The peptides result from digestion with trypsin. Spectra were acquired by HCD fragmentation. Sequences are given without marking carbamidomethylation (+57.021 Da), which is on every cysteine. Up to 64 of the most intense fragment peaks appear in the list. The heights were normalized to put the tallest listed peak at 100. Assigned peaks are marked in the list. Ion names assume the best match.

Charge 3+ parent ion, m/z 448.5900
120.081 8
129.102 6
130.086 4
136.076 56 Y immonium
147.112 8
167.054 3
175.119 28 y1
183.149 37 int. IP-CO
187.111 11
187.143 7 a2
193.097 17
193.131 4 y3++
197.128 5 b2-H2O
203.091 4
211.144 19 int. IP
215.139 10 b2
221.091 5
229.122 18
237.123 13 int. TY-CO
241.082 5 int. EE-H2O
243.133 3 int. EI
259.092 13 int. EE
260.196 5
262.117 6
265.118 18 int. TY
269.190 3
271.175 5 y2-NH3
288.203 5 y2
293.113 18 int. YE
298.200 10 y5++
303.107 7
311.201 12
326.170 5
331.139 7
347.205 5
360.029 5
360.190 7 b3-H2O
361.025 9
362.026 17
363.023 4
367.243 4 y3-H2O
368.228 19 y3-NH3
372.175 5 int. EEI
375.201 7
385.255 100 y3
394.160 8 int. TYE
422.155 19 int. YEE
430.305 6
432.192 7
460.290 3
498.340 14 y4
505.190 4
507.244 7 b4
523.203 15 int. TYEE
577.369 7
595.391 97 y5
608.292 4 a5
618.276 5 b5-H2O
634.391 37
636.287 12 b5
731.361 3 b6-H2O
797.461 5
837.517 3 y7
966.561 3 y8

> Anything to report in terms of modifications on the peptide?
No modifications to list.

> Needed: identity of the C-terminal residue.
R = arginine.

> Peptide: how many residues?
11 amino acid residues.

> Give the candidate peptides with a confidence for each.
  ITYEEIPLPIR 0.99

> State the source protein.
Bis(monoacylglycero)phosphate synthase CLN5 (CLN5, O75503), residues 341 to 351.

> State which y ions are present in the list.
y1, y2, y3, y4, y5, y7 and y8.

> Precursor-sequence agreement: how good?
Expected m/z 448.5905; deviation -1.1 ppm.

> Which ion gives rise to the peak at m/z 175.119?
You are looking at y1 at m/z 175.119, which corresponds to the last residue (R), charge 1+.